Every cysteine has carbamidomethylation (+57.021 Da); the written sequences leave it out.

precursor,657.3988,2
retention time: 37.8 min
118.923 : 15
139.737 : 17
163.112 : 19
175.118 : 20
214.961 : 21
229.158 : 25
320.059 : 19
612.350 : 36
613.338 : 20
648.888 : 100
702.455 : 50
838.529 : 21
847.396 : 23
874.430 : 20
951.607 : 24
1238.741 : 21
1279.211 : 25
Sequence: RLNLDLLITSR (strong, 90%)
PTMs: none | Matched intensity: 53% | Cleavages seen: 4 of 10 | Neutral mass: 1312.783 Da
Labelled peaks:
ion	m/z
y1	175.118
y6	702.455
b5	612.350
b7	838.529
b8	951.607
parent-NH3++	648.888

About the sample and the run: Organism of origin: Ferrimicrobium acidiphilum DSM 19497. Conditions of this sample: strain: DSM 19497; material: cells. Cleaved with trypsin. Mass spectrometer: Orbitrap Fusion. Fragmentation method: HCD.